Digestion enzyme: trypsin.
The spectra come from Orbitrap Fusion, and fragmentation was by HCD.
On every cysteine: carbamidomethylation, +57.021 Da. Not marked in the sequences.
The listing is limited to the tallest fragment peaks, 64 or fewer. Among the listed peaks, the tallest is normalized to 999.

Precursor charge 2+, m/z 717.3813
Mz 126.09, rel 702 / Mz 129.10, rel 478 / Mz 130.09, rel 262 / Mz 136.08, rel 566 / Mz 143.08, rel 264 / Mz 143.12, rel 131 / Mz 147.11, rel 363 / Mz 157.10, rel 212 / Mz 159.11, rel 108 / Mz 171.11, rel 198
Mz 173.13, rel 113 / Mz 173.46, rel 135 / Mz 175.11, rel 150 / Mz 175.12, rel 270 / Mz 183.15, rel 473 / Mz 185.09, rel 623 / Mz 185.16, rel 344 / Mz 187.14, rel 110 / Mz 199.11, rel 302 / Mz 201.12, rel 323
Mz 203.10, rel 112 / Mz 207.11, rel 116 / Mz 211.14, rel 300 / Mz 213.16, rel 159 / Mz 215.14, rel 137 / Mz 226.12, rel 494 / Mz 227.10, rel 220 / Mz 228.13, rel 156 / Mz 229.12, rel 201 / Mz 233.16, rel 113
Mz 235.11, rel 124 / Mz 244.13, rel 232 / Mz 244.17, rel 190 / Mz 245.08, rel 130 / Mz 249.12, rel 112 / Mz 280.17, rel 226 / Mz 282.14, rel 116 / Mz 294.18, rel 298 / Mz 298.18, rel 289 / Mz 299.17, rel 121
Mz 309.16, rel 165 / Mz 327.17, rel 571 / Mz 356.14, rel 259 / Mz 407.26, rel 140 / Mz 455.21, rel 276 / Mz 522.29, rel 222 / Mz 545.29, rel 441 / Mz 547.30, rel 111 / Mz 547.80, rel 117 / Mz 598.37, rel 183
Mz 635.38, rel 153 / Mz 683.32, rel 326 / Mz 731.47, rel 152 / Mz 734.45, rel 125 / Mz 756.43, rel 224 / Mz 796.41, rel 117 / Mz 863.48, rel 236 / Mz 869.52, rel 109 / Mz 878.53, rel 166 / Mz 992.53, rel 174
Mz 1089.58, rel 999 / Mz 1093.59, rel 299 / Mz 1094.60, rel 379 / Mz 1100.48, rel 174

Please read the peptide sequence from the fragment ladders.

Charge 2+ and m/z 717.3813 put the neutral mass of the precursor at 1432.748 Da.

y series, read from the C-terminus, beginning at water plus a proton (19.018):
y1 147.11: +128.09 = K
y2 294.18: +147.07 = F
y3 407.26: +113.08 = L/I
y4 522.29: +115.03 = D
y5 635.38: +113.09 = L/I
y6 734.45: +99.07 = V
y7 863.48: +129.03 = E
y8 992.53: +129.05 = E
y9 1089.58: +97.05 = P
From the final y ion to the full peptide (MH+): 344.18 = an unresolved gap

b-ion series, N-terminus onward, starting at 1.007 (a proton):
b2 143.08: +142.07 = perhaps A + A
b3 244.13: +101.05 = T

b 244.13 plus y 1089.58 differs from the neutral mass plus two protons by 101.05 = T

So far the sequence reads [gap 142.07]TTPEEVLDLFK, with masses in place of the unread parts. L is written for L/I.

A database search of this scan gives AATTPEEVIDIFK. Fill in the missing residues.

Gap 142.07 -> AA (142.074)
Total: 1432.745 Da calculated, 1432.748 Da from the precursor.

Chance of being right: 99%
Interpreted peaks:
- 129.10: y1-H2O+
- 130.09: y1-NH3+
- 143.08: b2+
- 147.11: y1+
- 226.12: b3-H2O+
- 244.13: b3+
- 294.18: y2+
- 327.17: b4-H2O+
- 356.14: internal PEE
- 407.26: y3+
- 455.21: internal PEEV
- 522.29: y4+
- 545.29: y9++
- 635.38: y5+
- 683.32: internal PEEVID
- 734.45: y6+
- 863.48: y7+
- 992.53: y8+
- 1089.58: y9+